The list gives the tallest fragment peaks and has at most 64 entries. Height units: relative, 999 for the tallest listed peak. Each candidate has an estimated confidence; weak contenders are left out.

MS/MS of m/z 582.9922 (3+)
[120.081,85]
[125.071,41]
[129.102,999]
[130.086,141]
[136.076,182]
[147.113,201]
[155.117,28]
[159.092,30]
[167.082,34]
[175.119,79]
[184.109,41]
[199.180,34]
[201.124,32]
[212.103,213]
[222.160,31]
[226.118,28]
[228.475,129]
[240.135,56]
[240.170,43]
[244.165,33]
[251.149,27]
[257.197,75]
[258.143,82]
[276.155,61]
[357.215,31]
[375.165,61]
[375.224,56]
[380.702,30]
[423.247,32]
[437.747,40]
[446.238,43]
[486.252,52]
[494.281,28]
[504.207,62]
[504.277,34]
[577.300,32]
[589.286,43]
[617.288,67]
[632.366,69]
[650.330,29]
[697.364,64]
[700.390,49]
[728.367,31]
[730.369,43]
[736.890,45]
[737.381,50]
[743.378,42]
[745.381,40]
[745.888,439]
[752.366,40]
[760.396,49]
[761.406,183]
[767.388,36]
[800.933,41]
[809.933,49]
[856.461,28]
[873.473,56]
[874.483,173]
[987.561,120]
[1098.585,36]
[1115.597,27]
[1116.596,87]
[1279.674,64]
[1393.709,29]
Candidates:
1) KKPNYELLEKEVEK (confidence 0.99)
PTMs: none; Molecular formula: C79H131N19O25; Theoretical neutral mass: 1745.9564 Da; Mass error: -0.9 ppm; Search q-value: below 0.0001; Protein: Cyclin-L1 (CCNL1, Q9UK58); Protein positions: 292-305; Protein's organism: Homo sapiens; Precursor neutral mass: 1745.955 Da; Residues the ladder does not order: K10-E11
Interpreted peaks: b2²⁺ (129.10), y12²⁺ (745.89), int. PN (212.10), y1 (147.11), y6 (761.41), Imm-Y (136.08), y7 (874.48), y1-NH3 (130.09), y8 (987.56), y9 (1116.60), y2-H2O (258.14), b2 (257.20), y5 (632.37), int. PNYEL (617.29), y10 (1279.67), y11²⁺ (697.36), int. PNYE (504.21), y2 (276.16), int. PNY (375.17), b7 (873.47), y3 (375.22), y4-H2O (486.25), y12-NH3²⁺ (737.38), y13²⁺ (809.93), b6 (760.40), y12-H2O²⁺ (736.89), b2-NH3 (240.17), b6-NH3 (743.38), b13²⁺ (800.93), int. PN-CO (184.11), y7²⁺ (437.75), b9-NH3 (1098.59), y3-H2O (357.22), b6²⁺ (380.70), y11 (1393.71), y8²⁺ (494.28), b7-NH3 (856.46), b9 (1115.60)

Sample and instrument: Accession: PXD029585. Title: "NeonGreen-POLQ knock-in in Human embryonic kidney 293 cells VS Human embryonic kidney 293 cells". Taxon: Homo sapiens. Conditions of this sample: strain: HEK-293T; material: nuclear extract; extract: mNeonGreen-Trap immunoprecipitation. Digestion enzyme: trypsin. The measurements used Orbitrap Exploris 480 as the mass spectrometer and HCD for fragmentation.